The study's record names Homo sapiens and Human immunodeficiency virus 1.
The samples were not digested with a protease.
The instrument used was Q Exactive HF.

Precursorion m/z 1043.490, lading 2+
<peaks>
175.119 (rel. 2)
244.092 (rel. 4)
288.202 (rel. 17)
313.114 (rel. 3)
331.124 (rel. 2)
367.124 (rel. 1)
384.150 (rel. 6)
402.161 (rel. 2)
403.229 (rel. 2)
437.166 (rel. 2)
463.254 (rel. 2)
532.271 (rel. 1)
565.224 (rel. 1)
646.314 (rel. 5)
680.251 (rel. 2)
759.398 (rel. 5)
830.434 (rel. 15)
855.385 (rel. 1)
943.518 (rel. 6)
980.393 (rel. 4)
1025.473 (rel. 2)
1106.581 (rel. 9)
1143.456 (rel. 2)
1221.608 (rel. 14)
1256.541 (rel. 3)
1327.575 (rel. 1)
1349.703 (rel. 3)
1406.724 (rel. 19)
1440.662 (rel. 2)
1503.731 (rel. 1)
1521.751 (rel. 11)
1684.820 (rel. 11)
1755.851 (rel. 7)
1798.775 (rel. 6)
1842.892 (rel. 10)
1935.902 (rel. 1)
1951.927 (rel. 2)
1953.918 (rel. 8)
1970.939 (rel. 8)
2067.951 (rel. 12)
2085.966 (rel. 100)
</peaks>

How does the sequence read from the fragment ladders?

Given a precursor m/z of 1043.490 and a charge of 2+, the neutral mass equals 2084.965 Da.

Start at 19.018 (water plus a proton) and follow the y series from the C-terminus:
y1 175.119: +156.101 = R
y2 288.202: +113.083 = L/I
y3 403.229: +115.027 = D
y4 532.271: +129.042 = E
y5 646.314: +114.043 = N
y6 759.398: +113.084 = L/I
y7 830.434: +71.036 = A
y8 943.518: +113.084 = L/I
y9 1106.581: +163.063 = Y
y10 1221.608: +115.027 = D
y11 1349.703: +128.095 = K
y12 1406.724: +57.021 = G
y13 1521.751: +115.027 = D
y14 1684.820: +163.069 = Y
y15 1755.851: +71.031 = A
y16 1842.892: +87.041 = S
y17 1970.939: +128.047 = Q
Last y ion to whole peptide (MH+): 115.03 = D

b fragments, read from the N-terminus, starting with one proton (1.007):
b2 244.092: +243.085 = a gap, perhaps D + Q, or E + N, or G + W
b3 331.124: +87.032 = S
b4 402.161: +71.037 = A
b5 565.224: +163.063 = Y
b6 680.251: +115.027 = D
b? 980.393: +300.142 = a gap, perhaps H + Y, or N + W
b? 1143.456: +163.063 = Y
b? 1256.541: +113.085 = L/I
b? 1327.575: +71.034 = A
b? 1440.662: +113.087 = L/I
b? 1798.775: +358.113 = residues left unassigned
Difference between MH+ less water and the last b ion: 269.19 = a gap, perhaps L/I + R

Peptide matched to the spectrum: DQSAYDGKDYIALNEDLR, computed mass 2084.965 Da. The masses do not tell L from I, so that choice is not read from the ladders.

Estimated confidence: 0.99
Peak assignments: 175.12 y1; 244.09 b2; 288.20 y2; 313.11 b3-18; 331.12 b3; 384.15 b4-18; 402.16 b4; 403.23 y3; 437.17 internal SAYD; 532.27 y4; 565.22 b5; 646.31 y5; 680.25 b6; 759.40 y6; 830.43 y7; 943.52 y8; 980.39 b9; 1106.58 y9; 1143.46 b10; 1221.61 y10; 1256.54 b11; 1327.58 b12; 1349.70 y11; 1406.72 y12; 1440.66 b13; 1503.73 y13-18; 1521.75 y13; 1684.82 y14; 1755.85 y15; 1798.78 b16; 1842.89 y16; 1953.92 y17-17; 1970.94 y17; 2085.97 parent